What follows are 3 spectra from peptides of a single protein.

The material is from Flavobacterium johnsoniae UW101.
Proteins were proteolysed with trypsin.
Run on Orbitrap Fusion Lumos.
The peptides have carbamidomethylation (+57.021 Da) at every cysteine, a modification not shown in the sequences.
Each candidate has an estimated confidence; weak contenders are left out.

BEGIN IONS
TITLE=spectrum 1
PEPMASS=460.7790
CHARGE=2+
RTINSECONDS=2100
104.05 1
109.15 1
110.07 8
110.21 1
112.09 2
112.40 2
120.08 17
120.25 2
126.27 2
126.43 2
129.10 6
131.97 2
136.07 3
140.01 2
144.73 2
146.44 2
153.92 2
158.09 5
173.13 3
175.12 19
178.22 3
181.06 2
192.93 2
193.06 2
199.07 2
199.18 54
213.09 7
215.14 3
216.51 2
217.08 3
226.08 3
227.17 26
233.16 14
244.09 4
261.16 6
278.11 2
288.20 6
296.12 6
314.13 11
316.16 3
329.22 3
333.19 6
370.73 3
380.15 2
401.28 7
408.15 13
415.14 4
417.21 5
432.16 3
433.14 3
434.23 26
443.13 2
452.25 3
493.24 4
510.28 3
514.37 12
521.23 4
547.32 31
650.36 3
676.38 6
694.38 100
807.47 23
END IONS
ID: ILFLTGTR (prob. 99%)
Peak annotations: y1 (175.12) | y3 (333.19) | y4 (434.23) | y5 (547.32) | y6 (694.38) | y7 (807.47) | b2 (227.17) | y1-NH3 (158.09) | y3-NH3 (316.16) | y4-NH3 (417.21) | y6-H2O (676.38) | a2 (199.18) | int(LT) (215.14) | int(LF-CO) (233.16) | int(LF) (261.16) | imm(R-NH3) (112.09) | imm(F) (120.08)

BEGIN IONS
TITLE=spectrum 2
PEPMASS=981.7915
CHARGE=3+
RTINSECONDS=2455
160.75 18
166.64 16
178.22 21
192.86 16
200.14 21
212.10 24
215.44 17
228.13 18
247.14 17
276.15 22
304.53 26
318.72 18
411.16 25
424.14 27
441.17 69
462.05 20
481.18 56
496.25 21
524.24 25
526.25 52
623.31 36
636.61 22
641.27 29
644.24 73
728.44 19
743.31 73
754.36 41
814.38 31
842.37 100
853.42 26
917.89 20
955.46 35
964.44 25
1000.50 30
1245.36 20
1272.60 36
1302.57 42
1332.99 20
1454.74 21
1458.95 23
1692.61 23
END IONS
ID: DNHNYVVIYPNNDLGSQFVLDSYEK (prob. 99%)
Peak annotations: y2 (276.15) | y4 (526.25) | y5 (641.27) | y6 (754.36) | y7 (853.42) | y8 (1000.50) | y11 (1272.60) | b4 (481.18) | b5 (644.24) | b6 (743.31) | b7 (842.37) | b8 (955.46) | a7 (814.38) | int(PN) (212.10) | int(FV) (247.14) | int(PNND) (441.17)

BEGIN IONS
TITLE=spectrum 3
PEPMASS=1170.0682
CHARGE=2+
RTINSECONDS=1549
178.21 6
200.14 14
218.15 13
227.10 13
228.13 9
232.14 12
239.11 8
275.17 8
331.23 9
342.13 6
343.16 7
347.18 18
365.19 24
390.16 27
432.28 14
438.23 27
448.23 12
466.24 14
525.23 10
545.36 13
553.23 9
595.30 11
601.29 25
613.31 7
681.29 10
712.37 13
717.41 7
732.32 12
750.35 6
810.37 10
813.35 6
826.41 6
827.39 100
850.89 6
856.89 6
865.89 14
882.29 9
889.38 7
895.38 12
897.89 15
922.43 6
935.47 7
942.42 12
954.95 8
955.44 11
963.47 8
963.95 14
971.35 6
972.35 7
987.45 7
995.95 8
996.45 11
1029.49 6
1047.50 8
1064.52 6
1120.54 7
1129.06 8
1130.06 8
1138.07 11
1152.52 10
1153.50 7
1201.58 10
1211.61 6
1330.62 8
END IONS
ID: NIHTFVNHTHETTM(+15.99)DLTLAK (prob. 99%)
Peak annotations: y2 (218.15) | y3 (331.23) | y4 (432.28) | y5 (545.36) | b2 (228.13) | b3 (365.19) | b4 (466.24) | b5 (613.31) | b6 (712.37) | b7 (826.41) | b8 (963.47) | b9 (1064.52) | b10 (1201.58) | b10++ (601.29) | b11 (1330.62) | b15++ (897.89) | y10-H2O (1120.54) | b3-H2O (347.18) | b4-H2O (448.23) | b5-H2O (595.30) | b9-NH3 (1047.50) | b15-NH3++ (889.38) | b17-H2O++ (995.95) | b17-NH3++ (996.45) | a2 (200.14) | parent-CH4SO++ (1138.07)

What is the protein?
UDP-N-acetylglucosamine 2-epimerase (Fjoh_0304, A5FN73).

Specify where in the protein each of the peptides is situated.
ILFLTGTR (4-11), NIHTFVNHTHETTMDLTLAK (59-78), DNHNYVVIYPNNDLGSQFVLDSYEK (228-252).

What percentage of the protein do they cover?
14% of the protein: 53 of 373 residues.